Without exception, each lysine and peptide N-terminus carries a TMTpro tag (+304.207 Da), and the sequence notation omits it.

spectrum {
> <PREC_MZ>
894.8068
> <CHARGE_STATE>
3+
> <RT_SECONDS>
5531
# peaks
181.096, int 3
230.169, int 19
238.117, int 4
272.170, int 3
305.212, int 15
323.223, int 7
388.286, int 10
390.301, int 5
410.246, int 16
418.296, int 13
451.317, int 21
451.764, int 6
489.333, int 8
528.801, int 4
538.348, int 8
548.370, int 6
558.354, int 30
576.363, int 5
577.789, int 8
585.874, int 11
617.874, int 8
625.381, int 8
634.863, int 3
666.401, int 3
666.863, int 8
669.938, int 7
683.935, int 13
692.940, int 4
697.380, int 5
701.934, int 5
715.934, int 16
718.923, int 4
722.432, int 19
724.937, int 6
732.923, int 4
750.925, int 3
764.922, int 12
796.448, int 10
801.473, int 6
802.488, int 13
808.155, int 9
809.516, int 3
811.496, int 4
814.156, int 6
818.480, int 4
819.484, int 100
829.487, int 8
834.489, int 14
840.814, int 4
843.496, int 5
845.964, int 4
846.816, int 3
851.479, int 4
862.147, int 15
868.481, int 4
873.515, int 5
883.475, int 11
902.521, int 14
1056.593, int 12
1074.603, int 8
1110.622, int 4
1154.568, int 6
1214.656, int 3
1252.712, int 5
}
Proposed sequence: LAS[Phospho]PM[Oxidation]KPVPGT[Phospho]PPSSK, 95%
PTMs: phosphorylation on S3, oxidation on M5 and phosphorylation on T11
Calculated mass: 2681.4086 Da
Matched intensity: 62%
Bonds covered: 9 of 15
Measured neutral mass: 2681.399 Da
Fragment assignments:
- 305.212: cleaved tag
- 390.301: a1
- 410.246: y5²⁺
- 418.296: b1
- 451.317: y1
- 451.764: y6-H3PO4²⁺
- 489.333: b2
- 528.801: y8-H3PO4²⁺
- 538.348: y2
- 558.354: b3-H3PO4
- 577.789: y8²⁺
- 617.874: b6-H3PO4²⁺
- 625.381: y3
- 666.401: b7-H3PO4²⁺
- 666.863: b6²⁺
- 715.934: b8-H3PO4²⁺
- 722.432: y4
- 764.922: b8²⁺
- 801.473: y5-H2O
- 819.484: y5
- 862.147: prec-H3PO4³⁺
- 873.515: int. PM[Oxidation]KPV
- 883.475: b11-H3PO4²⁺
- 902.521: y6-H3PO4
- 1056.593: y8-H3PO4
- 1154.568: y8
- 1252.712: y10-H3PO4

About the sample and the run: Digestion was done with trypsin. Fragmentation = HCD.